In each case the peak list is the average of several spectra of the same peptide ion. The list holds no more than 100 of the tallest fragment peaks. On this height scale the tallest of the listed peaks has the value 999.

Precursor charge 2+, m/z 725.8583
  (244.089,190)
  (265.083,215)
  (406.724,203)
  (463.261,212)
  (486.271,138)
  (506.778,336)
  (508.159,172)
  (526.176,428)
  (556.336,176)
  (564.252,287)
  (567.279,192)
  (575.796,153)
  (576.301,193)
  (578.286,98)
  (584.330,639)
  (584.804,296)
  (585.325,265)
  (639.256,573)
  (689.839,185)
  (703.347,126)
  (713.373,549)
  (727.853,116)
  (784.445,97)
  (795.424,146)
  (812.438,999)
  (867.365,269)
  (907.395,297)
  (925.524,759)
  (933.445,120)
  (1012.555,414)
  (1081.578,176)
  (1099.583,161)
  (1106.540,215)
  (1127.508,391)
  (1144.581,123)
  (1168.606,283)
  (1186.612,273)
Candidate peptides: {"KNELVEVLSSSMD": "secure"}
Formula: C60H103N15O24S | Matched intensity: 73%
Marked peaks: 812.438 is b7; 925.524 is b8; 584.330 is b5; 639.256 is y6; 713.373 is b6; 526.176 is y5; 1012.555 is b9; 506.778 is b9++; 584.804 is b11-H2O++; 1168.606 is b11-H2O; 1186.612 is b11; 867.365 is y8; 585.325 is b5 isotope; 265.083 is y2; 463.261 is b8++; 406.724 is b7++; 244.089 is internal NE; 556.336 is a5; 1081.578 is b10-H2O; 508.159 is y5-H2O; 1099.583 is b10; 784.445 is a7

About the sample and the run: Sample from Zea mays. The technique used to fragment the peptides was CID.